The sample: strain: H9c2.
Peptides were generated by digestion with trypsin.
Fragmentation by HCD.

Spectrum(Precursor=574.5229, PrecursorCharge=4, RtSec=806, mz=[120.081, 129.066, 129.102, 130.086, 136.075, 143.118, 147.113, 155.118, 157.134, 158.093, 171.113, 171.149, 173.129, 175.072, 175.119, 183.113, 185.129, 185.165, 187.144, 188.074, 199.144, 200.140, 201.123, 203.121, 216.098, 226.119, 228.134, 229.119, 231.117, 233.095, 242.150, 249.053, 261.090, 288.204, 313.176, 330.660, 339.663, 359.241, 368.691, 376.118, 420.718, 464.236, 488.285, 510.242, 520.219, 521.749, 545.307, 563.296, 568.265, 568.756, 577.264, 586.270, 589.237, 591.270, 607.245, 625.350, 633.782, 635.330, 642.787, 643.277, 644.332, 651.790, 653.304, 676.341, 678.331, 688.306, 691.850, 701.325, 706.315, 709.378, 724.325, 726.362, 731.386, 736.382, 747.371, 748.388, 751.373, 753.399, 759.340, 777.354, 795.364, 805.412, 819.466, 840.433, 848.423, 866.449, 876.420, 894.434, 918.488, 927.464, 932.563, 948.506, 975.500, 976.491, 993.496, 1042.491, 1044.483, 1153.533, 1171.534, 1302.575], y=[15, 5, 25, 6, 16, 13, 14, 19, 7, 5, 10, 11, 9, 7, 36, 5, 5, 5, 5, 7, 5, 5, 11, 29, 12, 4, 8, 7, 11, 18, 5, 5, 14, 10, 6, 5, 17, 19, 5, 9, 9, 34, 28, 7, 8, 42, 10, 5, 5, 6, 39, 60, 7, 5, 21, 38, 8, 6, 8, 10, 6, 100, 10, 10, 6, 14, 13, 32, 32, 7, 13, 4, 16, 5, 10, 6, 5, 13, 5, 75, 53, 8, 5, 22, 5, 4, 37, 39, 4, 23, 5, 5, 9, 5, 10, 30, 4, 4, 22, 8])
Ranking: {"EGVDHSVAVVMEDSSQHEALR": 0.99}
PTMs: none
Elemental formula: C94H151N29O36S
Stretches of unproven order: E1-V7
Peak annotations: int(VA-CO) = 143.118, int(AL-CO) = 157.134, y1-NH3 = 158.093, int(VA) = 171.113, int(VV-CO) = 171.149, int(SS) = 175.072, y1 = 175.119, int(AL) = 185.129, int(VV) = 199.144, int(VM-CO) = 203.121, int(SQ) = 216.098, int(VM) = 231.117, int(ME-CO) = 233.095, int(ME) = 261.090, y2 = 288.204, y5++ = 313.176, y3 = 359.241, y6-NH3++ = 368.691, int(MED) = 376.118, y7++ = 420.718, y8++ = 464.236, y4 = 488.285, b5-H2O = 520.219, y9++ = 521.749, y10-H2O++ = 577.264, y10++ = 586.270, b6-H2O = 607.245, y11-H2O++ = 642.787, y11-NH3++ = 643.277, y11++ = 651.790, y12++ = 701.325, b7-H2O = 706.315, b7 = 724.325, y6 = 753.399, b8-H2O = 777.354, b8 = 795.364, y7 = 840.433, b9-H2O = 876.420, b9 = 894.434, y8 = 927.464, b10 = 993.496, y9 = 1042.491, y10-H2O = 1153.533, y10 = 1171.534, y11 = 1302.575